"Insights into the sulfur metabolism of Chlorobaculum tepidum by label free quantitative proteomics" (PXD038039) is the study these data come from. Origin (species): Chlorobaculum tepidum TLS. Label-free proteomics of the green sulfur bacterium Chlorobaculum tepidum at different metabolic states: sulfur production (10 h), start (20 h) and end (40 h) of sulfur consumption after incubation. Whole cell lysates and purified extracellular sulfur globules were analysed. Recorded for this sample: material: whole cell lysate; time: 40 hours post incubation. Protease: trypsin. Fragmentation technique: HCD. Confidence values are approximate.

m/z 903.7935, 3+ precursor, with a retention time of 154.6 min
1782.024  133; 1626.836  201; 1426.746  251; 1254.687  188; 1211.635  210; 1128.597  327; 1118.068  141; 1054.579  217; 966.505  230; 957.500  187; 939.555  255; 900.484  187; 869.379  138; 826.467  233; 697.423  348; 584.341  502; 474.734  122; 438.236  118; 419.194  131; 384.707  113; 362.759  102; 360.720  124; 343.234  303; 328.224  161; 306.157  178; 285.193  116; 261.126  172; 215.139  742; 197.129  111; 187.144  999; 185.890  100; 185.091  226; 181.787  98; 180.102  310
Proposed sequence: TLIM[Oxidation]STDPAHSLGDSLDIELGPSPVK (confidence 99%)
Elemental formula: C117H193N29O42S
Calculated mass: 2708.3579 Da
Backbone bonds with an ion: 12 of 25
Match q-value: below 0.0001
From protein: arsenite-transporting ATPase (CT0980, Q8KDR5)
Organism: Chlorobaculum tepidum
Neutral mass: 2708.359 Da
Order not fixed by the main ion series: T1-L2, S5-D7, P8-L12, G13-D14, S15-L16, G21-S23, P24-K26
Peak annotations:
m/z 185.09: int PS
m/z 187.14: a2
m/z 197.13: b2-H2O
m/z 215.14: b2
m/z 261.13: int IM[Oxidation]
m/z 306.16: int PAH
m/z 328.22: b3
m/z 343.23: y3
m/z 584.34: y6
m/z 697.42: y7
m/z 826.47: y8
m/z 939.56: y9
m/z 957.50: y19-H2O++
m/z 966.51: y19++
m/z 1054.58: y10
m/z 1118.07: y22++
m/z 1254.69: y12
m/z 1426.75: y14